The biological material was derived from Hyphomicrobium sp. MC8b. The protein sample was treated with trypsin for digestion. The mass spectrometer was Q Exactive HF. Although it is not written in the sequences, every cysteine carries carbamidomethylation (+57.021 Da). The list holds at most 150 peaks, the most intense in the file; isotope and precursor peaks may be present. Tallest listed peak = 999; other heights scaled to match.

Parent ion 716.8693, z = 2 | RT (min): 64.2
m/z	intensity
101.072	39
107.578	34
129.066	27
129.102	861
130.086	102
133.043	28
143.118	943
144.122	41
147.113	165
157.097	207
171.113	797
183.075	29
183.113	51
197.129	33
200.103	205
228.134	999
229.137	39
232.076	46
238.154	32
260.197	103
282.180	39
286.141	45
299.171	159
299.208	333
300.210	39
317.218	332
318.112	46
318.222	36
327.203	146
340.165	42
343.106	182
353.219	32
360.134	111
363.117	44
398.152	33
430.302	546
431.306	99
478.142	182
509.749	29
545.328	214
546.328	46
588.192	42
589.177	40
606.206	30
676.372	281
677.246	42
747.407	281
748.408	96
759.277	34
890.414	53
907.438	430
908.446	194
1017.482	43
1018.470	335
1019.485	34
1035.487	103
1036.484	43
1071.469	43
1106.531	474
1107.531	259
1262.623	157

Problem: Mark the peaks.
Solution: 147.113 (y1), 260.197 (y2), 317.218 (y3), 430.302 (y4), 545.328 (y5), 676.372 (y6), 747.407 (y7), 907.438 (y8), 1035.487 (y9), 1106.531 (y10), 1262.623 (y12), 171.113 (b2), 228.134 (b3), 327.203 (b4), 129.102 (y1-H2O), 130.086 (y1-NH3), 299.208 (y3-H2O), 890.414 (y8-NH3), 1017.482 (y9-H2O), 1018.470 (y9-NH3), 143.118 (a2), 157.097 (VG internal), 200.103 (AQ internal), 232.076 (CA internal), 286.141 (DLG internal), 299.171 (VAQ internal), 318.112 (AMD internal), 360.134 (AQC internal), 363.117 (CAM internal), 478.142 (CAMD internal), 101.072 (imm(Q)), 133.043 (imm(C(cam))), 144.122 (a2 13C), 229.137 (b3 13C), 300.210 (y3-H2O 13C), 318.222 (y3 13C), 431.306 (y4 13C), 546.328 (y5 13C), 748.408 (y7 13C), 908.446 (y8 13C), 1036.484 (y9 13C), 1107.531 (y10 13C)

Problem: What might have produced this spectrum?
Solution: AVGVAQCAMDLGLK
Reliability: 0.99

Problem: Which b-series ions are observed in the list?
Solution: b2, b3 and b4.